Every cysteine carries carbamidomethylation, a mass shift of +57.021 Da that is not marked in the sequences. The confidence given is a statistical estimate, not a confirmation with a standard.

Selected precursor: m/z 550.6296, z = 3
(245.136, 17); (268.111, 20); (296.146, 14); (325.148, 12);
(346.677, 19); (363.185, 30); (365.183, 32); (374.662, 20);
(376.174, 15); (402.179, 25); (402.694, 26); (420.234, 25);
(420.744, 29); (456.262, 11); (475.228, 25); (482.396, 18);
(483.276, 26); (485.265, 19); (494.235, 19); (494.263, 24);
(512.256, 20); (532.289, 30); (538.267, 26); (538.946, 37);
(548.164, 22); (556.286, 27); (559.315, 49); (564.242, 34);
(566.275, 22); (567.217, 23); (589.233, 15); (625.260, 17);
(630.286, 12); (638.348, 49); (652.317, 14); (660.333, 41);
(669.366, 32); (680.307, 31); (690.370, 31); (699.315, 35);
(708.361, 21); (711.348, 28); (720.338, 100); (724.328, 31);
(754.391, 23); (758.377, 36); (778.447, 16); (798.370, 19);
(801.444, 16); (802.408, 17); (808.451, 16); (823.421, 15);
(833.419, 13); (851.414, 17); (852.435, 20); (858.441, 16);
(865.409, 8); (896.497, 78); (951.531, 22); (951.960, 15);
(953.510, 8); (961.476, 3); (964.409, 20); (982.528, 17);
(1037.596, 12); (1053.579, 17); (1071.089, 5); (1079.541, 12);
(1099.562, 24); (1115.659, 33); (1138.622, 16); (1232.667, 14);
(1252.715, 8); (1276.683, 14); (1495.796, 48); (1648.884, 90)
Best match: GFGLHELLNIHNSAK, probability 90%
Mods: none | Chemical formula: C74H116N22O21 | Bond coverage: 5 of 14 | From protein: Hemicentin-1 (HMCN1, Q96RW7) | Protein positions: 271-285 | Organism: Homo sapiens | Neutral mass: 1648.867 Da | Order not shown by the fragments: G1-L4, E6-L7, L8-N9, H11-K15
Explained peaks: 896.497: y8, 638.348: y11++, 669.366: y6, 556.286: y5, 538.267: y5-H2O, 754.391: b7, 708.361: b13-NH3++, 512.256: b5, 1138.622: y10

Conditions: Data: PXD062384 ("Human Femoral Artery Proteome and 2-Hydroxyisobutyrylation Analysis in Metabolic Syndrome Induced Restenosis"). This one is from Homo sapiens. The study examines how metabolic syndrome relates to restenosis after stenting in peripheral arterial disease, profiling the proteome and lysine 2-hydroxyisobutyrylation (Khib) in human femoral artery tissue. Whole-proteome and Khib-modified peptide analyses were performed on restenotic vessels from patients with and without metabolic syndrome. Protease for the digest: trypsin. Measurements were performed with timsTOF Pro as the instrument. Fragment peaks have been charge-reduced to 1+ wherever their charge could be determined.